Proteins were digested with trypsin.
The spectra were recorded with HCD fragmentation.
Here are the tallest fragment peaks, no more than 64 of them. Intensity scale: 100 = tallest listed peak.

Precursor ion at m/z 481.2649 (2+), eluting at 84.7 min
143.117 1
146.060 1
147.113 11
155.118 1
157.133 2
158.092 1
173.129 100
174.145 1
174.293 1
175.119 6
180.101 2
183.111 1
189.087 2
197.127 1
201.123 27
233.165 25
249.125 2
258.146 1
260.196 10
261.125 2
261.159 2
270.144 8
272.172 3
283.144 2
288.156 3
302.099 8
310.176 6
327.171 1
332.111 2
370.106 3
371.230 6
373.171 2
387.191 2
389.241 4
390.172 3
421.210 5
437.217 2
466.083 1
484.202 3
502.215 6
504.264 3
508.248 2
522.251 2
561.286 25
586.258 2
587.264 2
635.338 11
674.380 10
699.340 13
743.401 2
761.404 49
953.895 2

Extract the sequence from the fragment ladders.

The precursor sits at m/z 481.2649 with charge 2+, so the neutral mass is 960.515 Da.

The y ions, taken from the C-terminus, build up from water plus a proton (19.018):
y1 147.113: +128.095 = K
y2 260.196: +113.083 = L/I
y3 389.241: +129.045 = E
y4 504.264: +115.023 = D
y5 561.286: +57.022 = G
y6 674.380: +113.094 = L/I
y7 761.404: +87.024 = S
Gap from the last y ion to MH+: 200.12 = tentatively L/I + S, or T + V, order unknown

b series read N-terminus first; origin at a proton (1.007):
b2 201.123: +200.116 = tentatively L/I + S, or T + V, order unknown
b3 288.156: +87.033 = S

Partial sequence: <gap 200.116>SLGDELK. Read L as L or I.

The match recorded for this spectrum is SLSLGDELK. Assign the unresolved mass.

The gap of 200.116 is SL, calculated 200.116.
Peptide mass: 960.513 Da (calculated).

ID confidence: 0.99
Labelled peaks:
| m/z | ion |
|---|---|
| 147.11 | y1 |
| 173.13 | a2 |
| 183.11 | b2-H2O |
| 201.12 | b2 |
| 258.15 | int SLG |
| 260.20 | y2 |
| 270.14 | b3-H2O |
| 288.16 | b3 |
| 302.10 | int GDE |
| 371.23 | y3-H2O |
| 373.17 | int SLGD |
| 389.24 | y3 |
| 504.26 | y4 |
| 561.29 | y5 |
| 674.38 | y6 |
| 743.40 | y7-H2O |
| 761.40 | y7 |